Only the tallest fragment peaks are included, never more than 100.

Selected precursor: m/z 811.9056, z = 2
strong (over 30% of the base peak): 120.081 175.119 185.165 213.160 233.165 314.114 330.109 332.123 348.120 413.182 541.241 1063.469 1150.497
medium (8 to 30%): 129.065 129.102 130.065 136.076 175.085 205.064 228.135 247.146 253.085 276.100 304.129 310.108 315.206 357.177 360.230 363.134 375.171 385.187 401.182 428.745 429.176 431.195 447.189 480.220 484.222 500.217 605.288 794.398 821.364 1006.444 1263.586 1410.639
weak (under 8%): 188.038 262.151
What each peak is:
  175.119 y1 +R
  605.288 y5
  821.364 y7 +SE
  1006.444 y9 +GQ
  1063.469 y10 +G
  1150.497 y11 +S
  1263.586 y12 +L
  1410.639 y13 +F
  213.160 b2 +IV
  360.230 b3 +F
  185.165 a2
  247.146 VF internal
  120.081 imm. F
Suggested sequence: IVFLSGGQSEEEATR
Confidence in the match: 99%
Mods: none; Calculated monoisotopic mass: 1621.7948 Da; Mass error: +1.2 ppm; Share of listed intensity explained: 42%; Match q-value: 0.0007

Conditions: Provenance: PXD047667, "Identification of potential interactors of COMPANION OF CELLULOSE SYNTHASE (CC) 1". Sample origin: Arabidopsis thaliana. Sample conditions: material: seedlings; time: 10 days growth; medium: liquid half-strength Murashige and Skoog with 1% sucrose; extract: microsomal fraction, anti-GFP immunoprecipitation. Cleaved with trypsin. Setup: Q Exactive HF, HCD.